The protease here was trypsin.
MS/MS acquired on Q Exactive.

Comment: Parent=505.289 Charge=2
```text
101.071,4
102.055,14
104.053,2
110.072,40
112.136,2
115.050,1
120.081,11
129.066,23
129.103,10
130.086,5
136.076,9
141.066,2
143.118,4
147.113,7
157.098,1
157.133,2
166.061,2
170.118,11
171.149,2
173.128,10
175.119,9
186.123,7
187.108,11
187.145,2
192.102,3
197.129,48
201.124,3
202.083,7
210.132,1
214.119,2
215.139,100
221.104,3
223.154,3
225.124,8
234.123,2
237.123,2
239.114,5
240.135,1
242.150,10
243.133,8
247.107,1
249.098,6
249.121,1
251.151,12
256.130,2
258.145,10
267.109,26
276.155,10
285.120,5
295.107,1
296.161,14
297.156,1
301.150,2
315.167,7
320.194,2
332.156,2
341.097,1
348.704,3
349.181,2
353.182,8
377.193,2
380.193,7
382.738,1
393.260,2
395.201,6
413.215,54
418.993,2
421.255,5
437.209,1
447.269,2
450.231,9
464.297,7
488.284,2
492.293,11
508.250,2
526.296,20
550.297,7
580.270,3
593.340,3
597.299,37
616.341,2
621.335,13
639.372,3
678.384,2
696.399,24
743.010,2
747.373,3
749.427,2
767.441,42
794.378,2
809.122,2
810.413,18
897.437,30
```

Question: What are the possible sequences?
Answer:
  EIAGLIHEK: 0.99

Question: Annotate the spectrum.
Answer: y1 = 147.113, y2 = 276.155, y3 = 413.215, y4 = 526.296, y5 = 639.372, y5++ = 320.194, y6 = 696.399, y6++ = 348.704, y7 = 767.441, b2 = 243.133, y1-H2O = 129.103, y1-NH3 = 130.086, y2-H2O = 258.145, y3-H2O = 395.201, y6-H2O = 678.384, y7-H2O = 749.427, b2-H2O = 225.124, b3-H2O = 296.161, b4-H2O = 353.182, a1 = 102.055, a2 = 215.139, internal-AG-CO = 101.071, internal-AG = 129.066, internal-IH-CO = 223.154, internal-HE-CO = 239.114, internal-IAG = 242.150, internal-HE-H2O = 249.098, internal-IH = 251.151, internal-HE = 267.109, internal-IHE = 380.193, internal-GLIH = 421.255, imm(H) = 110.072
Probable second peptide in the scan: ISNVFTSSR (2+, m/z 505.77): y1 = 175.119, b2 = 201.124, b3 = 315.167, y3 = 349.181, y4 = 450.231, y5 = 597.299, y7 = 810.413, y8 = 897.437